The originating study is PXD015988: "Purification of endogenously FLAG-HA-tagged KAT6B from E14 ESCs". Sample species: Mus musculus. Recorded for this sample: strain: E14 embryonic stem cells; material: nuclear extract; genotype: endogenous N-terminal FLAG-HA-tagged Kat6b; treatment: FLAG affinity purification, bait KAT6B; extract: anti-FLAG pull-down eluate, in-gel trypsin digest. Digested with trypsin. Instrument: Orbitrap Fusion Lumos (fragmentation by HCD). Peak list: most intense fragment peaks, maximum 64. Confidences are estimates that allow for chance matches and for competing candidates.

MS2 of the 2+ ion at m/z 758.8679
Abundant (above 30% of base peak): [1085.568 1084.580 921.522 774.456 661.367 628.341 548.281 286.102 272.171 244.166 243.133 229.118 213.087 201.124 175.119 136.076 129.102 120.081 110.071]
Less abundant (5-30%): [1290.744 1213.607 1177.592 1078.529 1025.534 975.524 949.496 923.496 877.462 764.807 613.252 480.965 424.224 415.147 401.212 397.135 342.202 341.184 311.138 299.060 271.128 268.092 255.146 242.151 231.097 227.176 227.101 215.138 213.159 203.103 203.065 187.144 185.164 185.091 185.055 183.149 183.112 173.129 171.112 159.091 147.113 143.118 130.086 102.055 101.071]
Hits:
- DSTEYFIIFEPR, 0.99
Modifications: none
Molecular formula: C71H101N15O22
Monoisotopic mass: 1515.7246 Da
Mass error: -2.2 ppm
Cleavages seen: 10 of 11
Measured neutral mass: 1515.721 Da
Fragment annotation: 102.06 = immonium E | 120.08 = immonium F | 136.08 = immonium Y | 175.12 = y1 | 185.06 = b2-H2O | 203.07 = b2 | 203.10 = int. TE-CO | 213.09 = int. TE-H2O | 227.10 = int. EP | 227.18 = int. II | 231.10 = int. TE | 255.15 = y2-NH3 | 272.17 = y2 | 286.10 = b3-H2O | 311.14 = int. YF | 401.21 = y3 | 415.15 = b4-H2O | 424.22 = int. YFI | 548.28 = y4 | 661.37 = y5 | 774.46 = y6 | 921.52 = y7 | 1084.58 = y8 | 1213.61 = y9